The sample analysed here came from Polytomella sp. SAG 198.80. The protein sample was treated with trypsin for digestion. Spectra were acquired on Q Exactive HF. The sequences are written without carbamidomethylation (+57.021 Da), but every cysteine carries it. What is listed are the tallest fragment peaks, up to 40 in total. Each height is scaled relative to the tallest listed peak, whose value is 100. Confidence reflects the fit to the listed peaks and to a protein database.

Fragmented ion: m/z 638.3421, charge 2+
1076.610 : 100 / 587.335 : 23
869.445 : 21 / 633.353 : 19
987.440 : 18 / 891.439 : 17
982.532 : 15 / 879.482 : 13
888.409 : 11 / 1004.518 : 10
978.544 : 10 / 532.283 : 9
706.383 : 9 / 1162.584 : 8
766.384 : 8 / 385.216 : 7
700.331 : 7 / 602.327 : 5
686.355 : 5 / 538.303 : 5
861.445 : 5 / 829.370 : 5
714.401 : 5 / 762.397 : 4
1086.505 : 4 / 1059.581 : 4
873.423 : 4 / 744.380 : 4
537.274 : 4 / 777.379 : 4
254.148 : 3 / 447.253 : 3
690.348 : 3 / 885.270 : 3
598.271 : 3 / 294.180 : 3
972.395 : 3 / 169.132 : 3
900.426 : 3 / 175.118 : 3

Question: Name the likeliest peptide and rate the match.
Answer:
- LSAIEEPELFK, 99%

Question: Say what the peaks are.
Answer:
| m/z | ion |
|---|---|
| 633.353 | y5 |
| 891.439 | y7 |
| 1004.518 | y8 |
| 1162.584 | y10 |
| 762.397 | y6 |
| 873.423 | y7-18 |
| 744.380 | y6-18 |
| 254.148 | b3-18 |
| 294.180 | y2 |

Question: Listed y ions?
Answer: y2, y5, y6, y7, y8 and y10.

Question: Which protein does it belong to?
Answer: FAD-binding PCMH-type domain-containing protein (PPAR00522_LOCUS5115, A0A7S0UPY4, Polytomella parva), residues 279 to 289.

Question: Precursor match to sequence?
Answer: m/z (calc) = 638.3452; error = -4.8 ppm.

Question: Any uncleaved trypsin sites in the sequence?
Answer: None were missed.